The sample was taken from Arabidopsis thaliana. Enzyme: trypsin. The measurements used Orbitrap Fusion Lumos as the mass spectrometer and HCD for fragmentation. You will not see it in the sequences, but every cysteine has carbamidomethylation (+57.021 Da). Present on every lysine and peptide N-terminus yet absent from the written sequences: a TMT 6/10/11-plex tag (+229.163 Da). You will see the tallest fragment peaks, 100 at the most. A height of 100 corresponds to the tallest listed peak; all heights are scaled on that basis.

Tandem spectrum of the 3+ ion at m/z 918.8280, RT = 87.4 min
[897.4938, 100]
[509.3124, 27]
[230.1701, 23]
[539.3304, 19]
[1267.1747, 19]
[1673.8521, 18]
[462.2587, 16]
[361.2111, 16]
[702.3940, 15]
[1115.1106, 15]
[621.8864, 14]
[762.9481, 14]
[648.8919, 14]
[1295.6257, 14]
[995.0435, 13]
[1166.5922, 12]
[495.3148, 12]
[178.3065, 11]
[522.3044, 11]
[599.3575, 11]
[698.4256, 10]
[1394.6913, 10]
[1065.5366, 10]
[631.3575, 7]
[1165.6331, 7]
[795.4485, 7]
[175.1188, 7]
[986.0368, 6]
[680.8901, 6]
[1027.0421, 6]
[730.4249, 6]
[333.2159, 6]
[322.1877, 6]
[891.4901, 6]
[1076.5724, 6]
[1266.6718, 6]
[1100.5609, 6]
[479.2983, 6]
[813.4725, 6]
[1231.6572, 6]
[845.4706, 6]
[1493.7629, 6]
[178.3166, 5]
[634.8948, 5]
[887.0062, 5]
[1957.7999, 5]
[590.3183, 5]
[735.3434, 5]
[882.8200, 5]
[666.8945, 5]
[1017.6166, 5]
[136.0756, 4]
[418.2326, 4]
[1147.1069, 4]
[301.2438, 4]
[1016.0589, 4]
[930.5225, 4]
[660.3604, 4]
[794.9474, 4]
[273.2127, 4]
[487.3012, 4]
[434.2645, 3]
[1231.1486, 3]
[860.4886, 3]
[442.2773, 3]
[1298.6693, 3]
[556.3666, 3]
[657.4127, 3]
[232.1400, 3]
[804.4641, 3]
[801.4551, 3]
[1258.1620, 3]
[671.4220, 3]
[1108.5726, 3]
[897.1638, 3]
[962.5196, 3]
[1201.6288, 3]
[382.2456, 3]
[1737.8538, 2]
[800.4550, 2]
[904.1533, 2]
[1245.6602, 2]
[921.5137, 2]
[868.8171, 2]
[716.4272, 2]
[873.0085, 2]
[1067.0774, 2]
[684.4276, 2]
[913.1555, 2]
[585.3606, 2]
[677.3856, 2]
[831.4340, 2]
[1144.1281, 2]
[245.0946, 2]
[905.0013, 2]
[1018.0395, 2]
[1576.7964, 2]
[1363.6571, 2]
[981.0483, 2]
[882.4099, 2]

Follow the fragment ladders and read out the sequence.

The precursor at m/z 918.8280, charge 3+, has a neutral mass of 2753.462 Da.

The y series is read from the C-terminus and starts from water plus a proton (19.018):
y1 175.1188: +156.1010 = R
y2 232.1400: +57.0212 = G
y4 442.2773: +210.1373 = a gap that may be L/I + P (this step gives no order)
y5 539.3304: +97.0531 = P
y6 702.3940: +163.0636 = Y
y7 831.4340: +129.0400 = E
y9 1065.5366: +234.1026 = a gap that may be A + Y, or F + S, or H + P (this step gives no order)
y10 1166.5922: +101.0556 = T
y11 1295.6257: +129.0335 = E
y12 1394.6913: +99.0656 = V
y13 1493.7629: +99.0716 = V
y15 1737.8538: +244.0909 = a gap that may be M(+15.99) + P (this step gives no order)
What remains between the final y ion and the whole peptide (MH+)? 1016.62 = a gap (residues unknown)

From the N-terminus, the b series, with one proton (1.007) as its origin:
b1 361.2111: +360.2038 = M with the terminal +229.16
b2 462.2587: +101.0476 = T
b4 660.3604: +198.1017 = a gap that may be P + T (this step gives no order)
b5 1017.6166: +357.2562 = K(+229.16)

From these steps alone: MT<198.1017>K<244.0909>VVET<234.1026>EYP<210.1373>GR.

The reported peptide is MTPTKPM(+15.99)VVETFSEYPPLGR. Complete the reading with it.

The gap of 198.1017 is PT, calculated 198.100.
The gap of 244.0909 is PM(+15.99), calculated 244.088.
The gap of 234.1026 is FS, calculated 234.100.
The gap of 210.1373 is PL, calculated 210.137.
Total: 2753.454 Da calculated, 2753.462 Da from the precursor.

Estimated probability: 99%
Labelled peaks: 897.4938 -> precursor-CH4SO 3+, 509.3124 -> b5 2+, 230.1701 -> tag ion, 539.3304 -> y5, 1673.8521 -> y15-CH4SO, 462.2587 -> b2, 361.2111 -> b1, 702.3940 -> y6, 1115.1106 -> y18-CH4SO 2+, 1295.6257 -> y11, 1166.5922 -> y10, 522.3044 -> y5-NH3, 1394.6913 -> y12, 1065.5366 -> y9, 631.3575 -> b7 2+, 795.4485 -> b10 2+ iso1, 175.1188 -> y1, 680.8901 -> b8 2+, 1027.0421 -> b14 2+, 730.4249 -> b9 2+, 333.2159 -> a1, 845.4706 -> b11 2+, 1493.7629 -> y13, 1017.6166 -> b5, 136.0756 -> imm(Y), 1147.1069 -> y18 2+, 660.3604 -> b4, 794.9474 -> b10 2+, 434.2645 -> a2, 442.2773 -> y4, 556.3666 -> PTK internal, 657.4127 -> TPTK internal, 232.1400 -> y2, 1108.5726 -> b15 2+, 962.5196 -> b13 2+, 1737.8538 -> y15, 800.4550 -> PTKPM(+15.99) internal, 913.1555 -> precursor-NH3 3+, 831.4340 -> y7, 1018.0395 -> b14-H2O 2+, 1576.7964 -> y14-CH4SO